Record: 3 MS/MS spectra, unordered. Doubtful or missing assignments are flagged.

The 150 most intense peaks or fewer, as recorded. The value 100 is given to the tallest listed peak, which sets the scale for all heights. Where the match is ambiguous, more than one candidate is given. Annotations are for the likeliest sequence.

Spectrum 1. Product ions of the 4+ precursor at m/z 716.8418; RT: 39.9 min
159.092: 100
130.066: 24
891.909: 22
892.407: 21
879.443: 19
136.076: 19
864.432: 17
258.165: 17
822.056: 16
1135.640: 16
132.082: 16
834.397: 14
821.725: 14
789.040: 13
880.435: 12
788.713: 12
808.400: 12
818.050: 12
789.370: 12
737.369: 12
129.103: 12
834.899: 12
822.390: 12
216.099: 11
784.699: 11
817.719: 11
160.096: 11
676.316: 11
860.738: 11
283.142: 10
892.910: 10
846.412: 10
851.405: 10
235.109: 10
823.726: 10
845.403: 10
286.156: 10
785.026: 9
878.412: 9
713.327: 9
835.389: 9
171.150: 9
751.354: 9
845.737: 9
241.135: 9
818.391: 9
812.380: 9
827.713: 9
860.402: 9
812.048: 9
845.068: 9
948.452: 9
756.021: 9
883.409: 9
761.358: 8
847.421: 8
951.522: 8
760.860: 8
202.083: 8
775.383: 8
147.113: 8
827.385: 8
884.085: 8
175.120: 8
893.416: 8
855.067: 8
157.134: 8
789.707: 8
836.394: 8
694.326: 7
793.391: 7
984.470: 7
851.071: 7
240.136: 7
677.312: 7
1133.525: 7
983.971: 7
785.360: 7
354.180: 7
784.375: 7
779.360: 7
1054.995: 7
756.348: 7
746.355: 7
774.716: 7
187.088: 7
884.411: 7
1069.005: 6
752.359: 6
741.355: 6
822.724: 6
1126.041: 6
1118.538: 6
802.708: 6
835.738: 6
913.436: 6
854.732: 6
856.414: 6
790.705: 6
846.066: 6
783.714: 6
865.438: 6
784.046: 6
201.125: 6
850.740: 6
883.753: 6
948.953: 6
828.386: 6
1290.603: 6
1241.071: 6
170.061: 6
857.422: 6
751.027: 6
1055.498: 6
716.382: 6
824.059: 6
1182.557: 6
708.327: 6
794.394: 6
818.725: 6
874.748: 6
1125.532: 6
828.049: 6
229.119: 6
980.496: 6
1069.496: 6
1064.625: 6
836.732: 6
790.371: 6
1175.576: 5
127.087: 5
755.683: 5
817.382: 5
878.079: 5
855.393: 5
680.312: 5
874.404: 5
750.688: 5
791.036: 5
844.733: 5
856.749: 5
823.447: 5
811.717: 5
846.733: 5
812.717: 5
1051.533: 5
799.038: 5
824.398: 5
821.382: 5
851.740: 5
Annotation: y1 at 147.113 | y7 at 737.369 | y8 at 808.400 | y9 at 879.443 | y10 at 980.496 | y11 at 1051.533 | y12 at 1182.557 | b5 at 694.326 | b6 at 793.391 | b7 at 864.432 | y1-H2O at 129.103 | y2-NH3++ at 130.066 | b2-H2O at 240.136 | b5-H2O at 676.316 | b6-H2O at 775.383 | b7-H2O at 846.412 | imm Y at 136.076 | b6 M+1 at 794.394 | b7-H2O M+1 at 847.421 | b7 M+1 at 865.438
Assignment: EKLC(+57.02)YVALDFE(+57.02)QEMATAASSSSLEK [less likely, 10%]; or EKLC(+57.02)YVALD(+57.02)FEQEMATAASSSSLEK [less likely, 10%]; or EKLC(+57.02)YVALDFEQE(+57.02)MATAASSSSLEK [less likely, 10%]; or EKLC(+57.02)YVALDFEQEM(+57.02)ATAASSSSLEK [less likely, 10%]
Precursor neutral mass: 2863.338 Da

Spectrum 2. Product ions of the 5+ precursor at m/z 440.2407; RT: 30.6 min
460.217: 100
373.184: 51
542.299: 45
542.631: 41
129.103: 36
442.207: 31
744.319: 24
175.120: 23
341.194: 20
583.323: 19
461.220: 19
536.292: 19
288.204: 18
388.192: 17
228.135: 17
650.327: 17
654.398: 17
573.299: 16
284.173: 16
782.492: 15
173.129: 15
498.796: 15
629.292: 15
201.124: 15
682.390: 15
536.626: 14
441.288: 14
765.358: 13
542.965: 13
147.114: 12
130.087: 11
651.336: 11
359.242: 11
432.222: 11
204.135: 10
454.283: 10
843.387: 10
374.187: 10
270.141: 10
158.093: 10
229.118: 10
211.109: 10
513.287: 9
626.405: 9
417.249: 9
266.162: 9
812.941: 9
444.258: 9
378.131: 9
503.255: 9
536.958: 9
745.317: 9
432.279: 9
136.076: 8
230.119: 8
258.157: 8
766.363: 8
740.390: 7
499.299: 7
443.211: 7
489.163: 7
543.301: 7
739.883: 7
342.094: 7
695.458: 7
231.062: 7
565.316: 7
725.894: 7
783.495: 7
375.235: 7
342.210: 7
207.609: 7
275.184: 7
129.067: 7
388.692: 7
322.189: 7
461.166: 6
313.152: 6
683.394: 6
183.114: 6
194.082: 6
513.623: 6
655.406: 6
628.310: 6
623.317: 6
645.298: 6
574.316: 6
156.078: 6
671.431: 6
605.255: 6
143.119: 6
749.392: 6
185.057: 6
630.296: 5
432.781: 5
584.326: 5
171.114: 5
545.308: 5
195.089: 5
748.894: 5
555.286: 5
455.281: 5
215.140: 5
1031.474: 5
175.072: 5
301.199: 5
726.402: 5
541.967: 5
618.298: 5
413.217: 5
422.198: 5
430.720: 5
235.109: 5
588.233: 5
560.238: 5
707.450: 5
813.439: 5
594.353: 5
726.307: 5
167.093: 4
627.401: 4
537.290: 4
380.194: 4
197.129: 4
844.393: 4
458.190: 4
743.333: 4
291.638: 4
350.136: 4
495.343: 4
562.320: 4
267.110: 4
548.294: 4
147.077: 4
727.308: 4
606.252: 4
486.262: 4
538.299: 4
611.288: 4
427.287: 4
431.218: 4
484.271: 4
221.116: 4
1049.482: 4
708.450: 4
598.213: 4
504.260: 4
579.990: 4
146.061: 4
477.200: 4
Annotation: y1 at 147.114 | y2 at 284.173 | y3 at 413.217 | y5 at 629.292 | y6 at 744.319 | y7 at 843.387 | y7++ at 422.198 | y12+++ at 484.271 | y13+++ at 513.287 | y14++ at 812.941 | y14+++ at 542.299 | y15+++ at 579.990 | b2 at 258.157 | b3 at 373.184 | b4 at 460.217 | b5 at 573.299 | y1-H2O at 129.103 | y1-NH3 at 130.087 | y2-H2O at 266.162 | y6-H2O at 726.307 | b4-H2O at 442.207 | b5-H2O at 555.286 | a4 at 432.222 | a5 at 545.308 | internal-SSLR at 444.258 | internal-SLRP at 454.283 | internal-RPIK at 495.343 | b3 M+1 at 374.187 | b4-H2O M+1 at 443.211 | b4 M+1 at 461.220 | y13+++ M+1 at 513.623 | y14+++ M+1 at 542.631 | y14+++ M+2 at 542.965 | y14+++ M+3 at 543.301 | y5 M+1 at 630.296 | y6-H2O M+1 at 727.308 | y6 M+1 at 745.317 | y14++ M+1 at 813.439 | y7 M+1 at 844.393
Assignment: RTDSLSSLRPIKVDSQ(+0.98)EHK [highly likely, 95%]
Source protein: Beta-crystallin B2 (CRYBB2, P43320); Precursor neutral mass: 2196.167 Da; Residues the ladder does not order: R1-T2, L8-K12, S15-Q16

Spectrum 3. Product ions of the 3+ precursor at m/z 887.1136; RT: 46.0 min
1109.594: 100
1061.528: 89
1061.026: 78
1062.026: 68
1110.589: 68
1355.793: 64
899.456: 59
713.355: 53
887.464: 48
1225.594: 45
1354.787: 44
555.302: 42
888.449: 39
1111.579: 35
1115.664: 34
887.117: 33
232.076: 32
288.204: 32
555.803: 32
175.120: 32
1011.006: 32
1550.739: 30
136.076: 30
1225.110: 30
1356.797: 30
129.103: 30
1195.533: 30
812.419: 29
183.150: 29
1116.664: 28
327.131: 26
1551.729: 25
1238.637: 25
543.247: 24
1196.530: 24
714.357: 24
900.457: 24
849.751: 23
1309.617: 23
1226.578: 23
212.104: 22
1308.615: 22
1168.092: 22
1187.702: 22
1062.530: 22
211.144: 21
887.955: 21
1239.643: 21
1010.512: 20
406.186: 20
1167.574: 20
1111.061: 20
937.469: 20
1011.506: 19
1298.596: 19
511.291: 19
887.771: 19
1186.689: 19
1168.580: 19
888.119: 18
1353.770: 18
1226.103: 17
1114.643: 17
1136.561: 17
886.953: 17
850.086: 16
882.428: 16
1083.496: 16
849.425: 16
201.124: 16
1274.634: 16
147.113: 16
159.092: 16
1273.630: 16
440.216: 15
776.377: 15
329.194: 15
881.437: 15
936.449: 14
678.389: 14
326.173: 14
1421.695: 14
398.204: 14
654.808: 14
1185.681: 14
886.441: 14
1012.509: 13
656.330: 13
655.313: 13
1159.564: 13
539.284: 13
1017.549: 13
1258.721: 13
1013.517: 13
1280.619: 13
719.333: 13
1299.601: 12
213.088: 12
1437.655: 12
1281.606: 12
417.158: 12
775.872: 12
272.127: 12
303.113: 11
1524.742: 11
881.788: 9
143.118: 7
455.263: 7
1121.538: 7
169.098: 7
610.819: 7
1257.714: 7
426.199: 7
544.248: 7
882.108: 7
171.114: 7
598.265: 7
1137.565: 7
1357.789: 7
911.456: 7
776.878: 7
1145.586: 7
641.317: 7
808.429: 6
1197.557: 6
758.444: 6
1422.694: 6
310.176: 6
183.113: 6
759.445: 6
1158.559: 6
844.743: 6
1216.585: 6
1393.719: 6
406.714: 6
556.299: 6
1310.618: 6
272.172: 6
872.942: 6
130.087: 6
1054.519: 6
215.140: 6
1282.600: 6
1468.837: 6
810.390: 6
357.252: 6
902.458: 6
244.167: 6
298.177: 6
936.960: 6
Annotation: y1 at 175.120 | y3 at 406.186 | y4 at 543.247 | y4++ at 272.127 | y5 at 656.330 | y6 at 713.355 | y7 at 812.419 | y7++ at 406.714 | y8 at 899.456 | y10 at 1109.594 | y10++ at 555.302 | y11 at 1238.637 | y18++ at 1010.512 | y19++ at 1061.026 | y21++ at 1167.574 | y22++ at 1225.110 | y23++ at 1273.630 | y23+++ at 849.425 | b2 at 211.144 | b3 at 326.173 | b4 at 440.216 | b5 at 539.284 | b11 at 1195.533 | b12 at 1308.615 | b13 at 1421.695 | b14 at 1550.739 | y7-NH3++ at 398.204 | y8-NH3 at 882.428 | y11-H2O++ at 610.819 | y22-NH3++ at 1216.585 | a2 at 183.150 | a3 at 298.177 | a5 at 511.291 | a12 at 1280.619 | precursor-NH3+++ at 881.437 | precursor+++ at 887.117 | internal-GI-CO at 143.118 | internal-GI at 171.114 | internal-VT-H2O at 183.113 | internal-VT at 201.124 | internal-PD at 213.088 | internal-AC(+57.02) at 232.076 | internal-PDN at 327.131 | internal-PDNV at 426.199 | y4 M+1 at 544.248 | y10++ M+1 at 555.803 | y10++ M+2 at 556.299 | y6 M+1 at 714.357 | y8 M+1 at 900.457 | y18++ M+1 at 1011.006 | y18++ M+2 at 1011.506 | y19++ M+1 at 1061.528 | y19++ M+2 at 1062.026 | y19++ M+3 at 1062.530 | y10 M+1 at 1110.589 | b11 M+1 at 1196.530 | y11 M+1 at 1239.643 | b12 M+1 at 1309.617 | b12 M+2 at 1310.618 | b13 M+1 at 1422.694 | b14 M+1 at 1551.729
Assignment: LPDNVTFEEGALIEPLSVGIHAC(+57.02)R with a sodium ion in place of a proton (+21.982 Da) (unlocalised) [highly likely, 90%]
Source protein: Sorbitol dehydrogenase (SORD, Q00796); Precursor neutral mass: 2658.319 Da

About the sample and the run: The sample was prepared from Homo sapiens. Enzyme used for proteolysis: trypsin. Note that the data were acquired on Q Exactive with HCD fragmentation.